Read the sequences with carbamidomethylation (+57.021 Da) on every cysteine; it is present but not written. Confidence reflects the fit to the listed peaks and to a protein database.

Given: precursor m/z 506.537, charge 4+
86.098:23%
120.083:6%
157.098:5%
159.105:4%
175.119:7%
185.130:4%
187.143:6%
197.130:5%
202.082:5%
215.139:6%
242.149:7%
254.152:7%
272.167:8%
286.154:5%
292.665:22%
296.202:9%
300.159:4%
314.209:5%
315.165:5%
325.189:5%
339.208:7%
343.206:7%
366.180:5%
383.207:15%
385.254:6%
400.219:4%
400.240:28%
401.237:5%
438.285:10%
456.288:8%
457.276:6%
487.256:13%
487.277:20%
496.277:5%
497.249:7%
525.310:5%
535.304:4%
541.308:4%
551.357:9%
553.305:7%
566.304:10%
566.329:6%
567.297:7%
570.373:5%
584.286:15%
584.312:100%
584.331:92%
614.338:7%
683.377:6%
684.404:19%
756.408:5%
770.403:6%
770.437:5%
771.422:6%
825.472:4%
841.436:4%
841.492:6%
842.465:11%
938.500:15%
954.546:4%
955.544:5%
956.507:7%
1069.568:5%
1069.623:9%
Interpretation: ITVAALDASNLLASVPSPQR
Confidence: very strong
Molecular formula: C88H151N25O29; Calculated mass: 2022.1110 Da; Protein: Chondroitin sulfate proteoglycan 4 (CSPG4, Q6UVK1); Position in protein: 1723-1742; Stretches of unproven order: I1-T2, L6-D7, A8-S9, L12-A13, S17-Q19
Fragment assignments: 86.098 L/I immonium, 175.119 y1, 185.130 internal AL, 187.143 a2, 197.130 b2-H2O, 202.082 internal SN, 215.139 b2, 242.149 internal VAA, 286.154 y2-NH3, 292.665 y5^2+, 296.202 b3-H2O, 314.209 b3, 315.165 internal SNL, 383.207 y3-NH3, 456.288 b5, 487.256 y4, 525.310 y10-H2O^2+, 551.357 b6-H2O, 566.304 y5-H2O, 567.297 y5-NH3, 584.312 y5, 683.377 y6, 684.404 b7, 770.403 y7, 842.465 b9, 938.500 b10-H2O, 954.546 y9, 955.544 y9 M+1, 956.507 b10, 1069.568 b11

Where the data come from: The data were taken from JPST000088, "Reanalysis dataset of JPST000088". The sample was prepared from Homo sapiens. Enzyme used for proteolysis: trypsin. The spectra were recorded on TripleTOF 5600.